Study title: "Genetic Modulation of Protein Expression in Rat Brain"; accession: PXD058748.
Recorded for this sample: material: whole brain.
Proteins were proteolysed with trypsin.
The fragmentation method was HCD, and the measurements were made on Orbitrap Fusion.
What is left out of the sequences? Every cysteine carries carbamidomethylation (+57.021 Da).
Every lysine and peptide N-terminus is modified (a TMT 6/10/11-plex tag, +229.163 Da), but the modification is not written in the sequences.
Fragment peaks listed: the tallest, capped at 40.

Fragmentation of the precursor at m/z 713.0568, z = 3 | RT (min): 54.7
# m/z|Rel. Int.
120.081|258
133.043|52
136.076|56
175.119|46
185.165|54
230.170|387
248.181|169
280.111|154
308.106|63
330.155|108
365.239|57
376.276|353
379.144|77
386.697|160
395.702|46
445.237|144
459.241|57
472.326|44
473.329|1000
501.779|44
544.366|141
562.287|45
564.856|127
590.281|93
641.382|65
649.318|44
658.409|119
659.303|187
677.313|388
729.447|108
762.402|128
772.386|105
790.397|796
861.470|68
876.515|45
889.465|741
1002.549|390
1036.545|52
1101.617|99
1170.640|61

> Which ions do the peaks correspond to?
376.276 (y1 +K), 473.329 (y2 +P), 544.366 (y3 +A), 658.409 (y4 +N), 729.447 (y5 +A), 876.515 (y6 +F), 1036.545 (y7 +C), 459.241 (b2 +DN), 590.281 (b3 +M), 677.313 (b4 +S), 790.397 (b5 +I), 889.465 (b6 +V), 1002.549 (b7 +L), 1101.617 (b8 +V), 641.382 (y4-17), 659.303 (b4-18), 772.386 (b5-18), 562.287 (a3), 649.318 (a4), 762.402 (a5), 861.470 (a6), 280.111 (CF-28 internal), 308.106 (CF internal), 379.144 (CFA internal), 120.081 (immonium F), 133.043 (immonium C(cam)), 230.170 (cleaved tag)

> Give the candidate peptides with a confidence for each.
DNMSIVLVCFANAPK [secure]

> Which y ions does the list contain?
y1, y2, y3, y4, y5, y6 and y7.